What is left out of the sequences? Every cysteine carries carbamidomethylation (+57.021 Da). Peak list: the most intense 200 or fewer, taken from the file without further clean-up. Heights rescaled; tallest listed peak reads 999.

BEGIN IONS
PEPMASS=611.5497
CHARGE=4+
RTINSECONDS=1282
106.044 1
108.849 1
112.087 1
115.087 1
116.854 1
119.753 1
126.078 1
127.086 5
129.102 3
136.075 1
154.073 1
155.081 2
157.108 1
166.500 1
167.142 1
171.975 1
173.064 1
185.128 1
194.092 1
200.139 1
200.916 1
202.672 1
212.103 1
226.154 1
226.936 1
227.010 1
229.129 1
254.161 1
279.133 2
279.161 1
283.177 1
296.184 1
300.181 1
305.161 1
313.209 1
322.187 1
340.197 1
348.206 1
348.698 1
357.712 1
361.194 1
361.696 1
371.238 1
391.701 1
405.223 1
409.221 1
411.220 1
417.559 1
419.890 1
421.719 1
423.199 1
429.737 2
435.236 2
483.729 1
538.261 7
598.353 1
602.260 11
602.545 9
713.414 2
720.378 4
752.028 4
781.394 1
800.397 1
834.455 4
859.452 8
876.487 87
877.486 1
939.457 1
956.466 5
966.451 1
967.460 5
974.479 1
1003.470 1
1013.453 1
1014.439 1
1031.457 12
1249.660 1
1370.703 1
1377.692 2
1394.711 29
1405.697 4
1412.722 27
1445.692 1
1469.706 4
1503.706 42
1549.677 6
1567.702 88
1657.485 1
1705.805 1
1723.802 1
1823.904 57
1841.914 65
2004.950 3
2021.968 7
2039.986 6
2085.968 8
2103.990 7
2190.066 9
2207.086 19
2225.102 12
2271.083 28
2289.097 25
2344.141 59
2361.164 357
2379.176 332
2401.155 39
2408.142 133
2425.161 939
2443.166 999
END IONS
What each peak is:
- imm R-NH3, 112.087
- a_2, 127.086
- imm Y, 136.075
- b_2, 155.081
- b_3-H2O, 194.092
- b_3, 212.103
- y_2, 279.133
- b_4-H2O, 322.187
- b_4, 340.197
- b_8 2+, 423.199
- y_6-H2O 2+, 429.737
- y_3, 435.236
- b_6-CH4SO, 538.261
- b_6, 602.260
- y_5, 720.378
- b_8-CH4SO, 781.394
- y_6-NH3, 859.452
- y_6, 876.487
- y_6 13C, 877.486
- b_10-CH4SO, 967.460
- y_7-NH3, 974.479
- b_10-H2O, 1013.453
- b_10-NH3, 1014.439
- b_10, 1031.457
- y_10-H2O, 1394.711
- y_10, 1412.722
- b_14-CH4SO, 1503.706
- b_14, 1567.702
- b_15-H2O, 1705.805
- b_15, 1723.802
- y_14-H2O, 1823.904
- y_14, 1841.914
- y_16-CH4SO, 2039.986
- y_16-H2O, 2085.968
- y_16, 2103.990
- y_18-CH4SO, 2225.102
- y_18-H2O, 2271.083
- y_18, 2289.097
- precursor, 2443.166
Proposed sequence: GPGKM[Oxidation]DSRGEHRQDRRERPY
P(correct): 0.60
Other possibilities: none of these (0.40)
Neutral mass: 2442.170 Da

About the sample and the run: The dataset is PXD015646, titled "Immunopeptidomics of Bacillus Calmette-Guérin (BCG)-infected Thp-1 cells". Recorded for this sample: organism: Homo sapiens infected with Mycobacterium bovis BCG; strain: THP-1; material: macrophage-like cells (PMA-differentiated); treatment: infection with BCG-GFP; extract: HLA class I-bound peptides (W6/32 immunoprecipitation); fraction: pooled even HPLC fractions. A protease was not used on the sample before the peptides were measured. Acquisition was done on Orbitrap Fusion Lumos.